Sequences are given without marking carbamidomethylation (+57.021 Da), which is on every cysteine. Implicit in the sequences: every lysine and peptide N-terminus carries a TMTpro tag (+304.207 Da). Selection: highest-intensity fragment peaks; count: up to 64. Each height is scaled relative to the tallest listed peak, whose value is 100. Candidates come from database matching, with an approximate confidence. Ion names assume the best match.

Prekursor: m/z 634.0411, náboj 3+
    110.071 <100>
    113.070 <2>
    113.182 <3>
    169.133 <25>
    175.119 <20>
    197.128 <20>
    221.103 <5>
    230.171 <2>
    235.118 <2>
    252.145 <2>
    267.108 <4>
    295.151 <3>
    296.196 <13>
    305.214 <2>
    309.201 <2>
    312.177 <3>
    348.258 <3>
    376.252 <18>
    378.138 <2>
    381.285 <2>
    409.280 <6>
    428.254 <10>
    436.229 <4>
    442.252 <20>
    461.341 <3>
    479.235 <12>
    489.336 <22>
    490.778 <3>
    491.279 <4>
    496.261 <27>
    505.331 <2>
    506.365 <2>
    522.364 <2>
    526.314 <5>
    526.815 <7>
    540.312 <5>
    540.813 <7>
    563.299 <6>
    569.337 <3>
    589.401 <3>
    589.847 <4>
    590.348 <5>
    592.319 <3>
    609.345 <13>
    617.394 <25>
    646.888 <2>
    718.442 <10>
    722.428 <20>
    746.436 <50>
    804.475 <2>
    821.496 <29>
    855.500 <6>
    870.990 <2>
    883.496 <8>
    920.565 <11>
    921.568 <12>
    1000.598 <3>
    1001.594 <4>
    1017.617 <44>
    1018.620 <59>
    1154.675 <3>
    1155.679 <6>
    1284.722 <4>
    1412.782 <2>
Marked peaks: 175.119 y_1; 312.177 y_2; 496.261 y_4; 609.345 y_5; 722.428 y_6; 821.496 y_7; 920.565 y_8; 1017.617 y_9; 1154.675 y_10; 376.252 b_1; 489.336 b_2; 617.394 b_3; 746.436 b_4; 883.496 b_5; 442.252 b_5++; 490.778 b_6++; 540.312 b_7++; 589.847 b_8++; 295.151 y_2-NH3; 479.235 y_4-NH3; 592.319 y_5-NH3; 804.475 y_7-NH3; 1000.598 y_9-NH3; 348.258 a_1; 461.341 a_2; 589.401 a_3; 718.442 a_4; 855.500 a_5; 169.133 PV-CO internal; 197.128 PV internal; 235.118 HP internal; 267.108 EH internal; 296.196 PVV internal; 409.280 PVVL internal; 522.364 PVVLL internal; 110.071 imm H; 305.214 intact tag; 491.279 b_6++ isotope; 590.348 b_8++ isotope; 921.568 y_8 isotope; 1001.594 y_9-NH3 isotope
Match: AIQEHPVVLLPSHR 99%
PTMs: only the fixed ones
Calculated monoisotopic mass: 1899.1015 Da
Bond coverage: 12 of 13
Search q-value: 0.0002
Organism: Homo sapiens
Stretches of unproven order: P11-S12

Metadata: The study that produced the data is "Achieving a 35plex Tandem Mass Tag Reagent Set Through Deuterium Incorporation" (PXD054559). Derived from Homo sapiens. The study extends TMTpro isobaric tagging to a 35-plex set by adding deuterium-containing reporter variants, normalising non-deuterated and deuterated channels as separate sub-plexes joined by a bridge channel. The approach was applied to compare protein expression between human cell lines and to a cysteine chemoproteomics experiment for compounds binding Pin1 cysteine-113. Sample conditions: material: cells. For digestion, trypsin was used. MS2 fragmentation method: HCD.